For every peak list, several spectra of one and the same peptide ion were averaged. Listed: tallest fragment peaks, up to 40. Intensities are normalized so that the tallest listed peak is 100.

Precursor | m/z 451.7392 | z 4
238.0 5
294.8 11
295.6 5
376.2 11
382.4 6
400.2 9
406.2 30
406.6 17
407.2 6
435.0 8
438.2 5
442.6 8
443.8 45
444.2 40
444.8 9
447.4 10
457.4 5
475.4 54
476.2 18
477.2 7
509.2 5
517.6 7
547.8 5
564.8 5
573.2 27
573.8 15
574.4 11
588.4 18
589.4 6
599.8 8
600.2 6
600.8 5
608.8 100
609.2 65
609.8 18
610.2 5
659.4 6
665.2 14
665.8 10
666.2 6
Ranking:
  HPDGLRPEDQAIVTQK - 90%
Modified residues: none; Formula: C77H126N24O26; Explained intensity: 47%; Bond coverage: 4 of 15; Residues the ladder does not order: H1-Q10, T14-K16
Matched peaks: y5++ (294.8), y3 (376.2), b12+++ (444.2), prec-H2O++++ (447.4), y4 (475.4), y4 M+1 (476.2), b10++ (573.2), y5 (588.4), y5 M+1 (589.4), b11++ (608.8), b12++ (665.2)

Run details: Species of origin: Danio rerio. Which fragmentation method? CID. The fragment scans are low resolution (about ±0.5 m/z).